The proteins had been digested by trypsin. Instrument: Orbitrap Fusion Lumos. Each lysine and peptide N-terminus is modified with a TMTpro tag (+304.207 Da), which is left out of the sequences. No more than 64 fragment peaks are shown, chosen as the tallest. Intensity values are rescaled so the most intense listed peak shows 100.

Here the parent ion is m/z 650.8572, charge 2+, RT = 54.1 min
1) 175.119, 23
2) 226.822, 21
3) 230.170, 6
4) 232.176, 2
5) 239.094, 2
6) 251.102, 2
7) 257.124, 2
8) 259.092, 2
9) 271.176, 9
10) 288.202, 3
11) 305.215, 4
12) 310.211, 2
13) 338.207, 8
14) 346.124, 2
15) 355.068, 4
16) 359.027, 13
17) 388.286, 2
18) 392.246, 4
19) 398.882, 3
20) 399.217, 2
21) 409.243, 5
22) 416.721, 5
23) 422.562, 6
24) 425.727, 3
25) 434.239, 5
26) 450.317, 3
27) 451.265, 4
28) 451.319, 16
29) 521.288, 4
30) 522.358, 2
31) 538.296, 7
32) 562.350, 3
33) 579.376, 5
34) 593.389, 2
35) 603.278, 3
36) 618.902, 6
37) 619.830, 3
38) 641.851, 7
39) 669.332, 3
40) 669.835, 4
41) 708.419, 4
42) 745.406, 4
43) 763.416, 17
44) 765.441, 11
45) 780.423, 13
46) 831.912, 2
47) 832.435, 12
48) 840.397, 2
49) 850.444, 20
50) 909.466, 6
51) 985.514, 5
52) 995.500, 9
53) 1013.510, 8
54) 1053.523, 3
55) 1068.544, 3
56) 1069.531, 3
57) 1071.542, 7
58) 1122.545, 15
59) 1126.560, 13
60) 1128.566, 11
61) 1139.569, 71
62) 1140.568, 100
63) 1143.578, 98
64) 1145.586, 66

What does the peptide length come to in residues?
Number of residues: 8.

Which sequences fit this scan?
SEEISYLR
Match probability: 99%

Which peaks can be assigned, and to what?
| m/z | ion |
|---|---|
| 175.119 | y1 |
| 850.444 | b5 |
| 763.416 | b4 |
| 780.423 | y6 |
| 832.435 | b5-18 |
| 271.176 | y2-17 |
| 995.500 | b6-18 |
| 1013.510 | b6 |
| 538.296 | y4 |
| 641.851 | p-18^2 |
| 909.466 | y7 |
| 434.239 | y3-17 |
| 985.514 | a6 |
| 521.288 | b2 |
| 305.215 | intact tag |
| 392.246 | b1 |
| 745.406 | b4-18 |
| 451.265 | y3 |
| 288.202 | y2 |

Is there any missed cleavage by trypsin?
No.

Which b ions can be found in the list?
b1, b2, b4, b5 and b6.

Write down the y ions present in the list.
y1, y2, y3, y4, y6 and y7.